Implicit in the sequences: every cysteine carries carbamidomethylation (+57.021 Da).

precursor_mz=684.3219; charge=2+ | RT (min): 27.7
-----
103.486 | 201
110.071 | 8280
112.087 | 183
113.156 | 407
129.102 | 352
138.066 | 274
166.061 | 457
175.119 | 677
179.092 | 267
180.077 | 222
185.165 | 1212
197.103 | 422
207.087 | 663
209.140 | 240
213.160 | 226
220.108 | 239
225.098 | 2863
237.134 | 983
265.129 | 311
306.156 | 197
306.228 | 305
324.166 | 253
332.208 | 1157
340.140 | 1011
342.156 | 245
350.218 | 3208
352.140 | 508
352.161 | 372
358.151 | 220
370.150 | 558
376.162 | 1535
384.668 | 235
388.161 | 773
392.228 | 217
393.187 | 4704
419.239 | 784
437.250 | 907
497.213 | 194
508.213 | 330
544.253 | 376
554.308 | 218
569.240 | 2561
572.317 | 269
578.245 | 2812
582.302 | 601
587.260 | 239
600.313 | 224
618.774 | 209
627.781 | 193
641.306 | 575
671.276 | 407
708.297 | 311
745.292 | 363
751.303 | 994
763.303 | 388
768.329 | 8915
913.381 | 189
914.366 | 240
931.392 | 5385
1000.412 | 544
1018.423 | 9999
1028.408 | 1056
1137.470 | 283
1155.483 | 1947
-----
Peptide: LVHSYPYDW[Dioxidation]R - good
Molecular formula: C64H86N16O18; Precursor error: -1.0 ppm; Explained intensity: 88%; Protein: Isoleucine--tRNA ligase, mitochondrial (IARS2, Q9NSE4); Observed mass: 1366.629 Da
Assignments: 1018.42 = y7 | 768.33 = y5 | 110.07 = immonium H | 931.39 = y6 | 393.19 = y2 | 350.22 = b3 | 225.10 = HS internal | 578.25 = y8++ | 569.24 = y8-H2O++ | 1155.48 = y8 | 376.16 = y2-NH3 | 185.17 = a2 | 332.21 = b3-H2O | 751.30 = y5-NH3 | 237.13 = VH internal | 437.25 = b4 | 419.24 = b4-H2O | 388.16 = HSY internal | 175.12 = y1 | 207.09 = HS-H2O internal | 582.30 = b5-H2O | 370.15 = HSY-H2O internal | 1000.41 = y7-H2O | 197.10 = HS-CO internal | 671.28 = y4 | 508.21 = y3 | 1137.47 = y8-H2O | 572.32 = a5 | 324.17 = VHS internal | 209.14 = VH-CO internal | 914.37 = y6-NH3 | 384.67 = y5++ | 213.16 = b2 | 600.31 = b5 | 618.77 = y9-H2O++ | 306.16 = VHS-H2O internal | 627.78 = y9++ | 913.38 = y6-H2O | 112.09 = immonium R-NH3

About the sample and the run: Taxonomy: Homo sapiens. Conditions of this sample: material: right atrium biopsy; clinical group: mitral valve regurgitation; fraction: 3. Digestion enzyme: trypsin. Acquired on Q Exactive with HCD.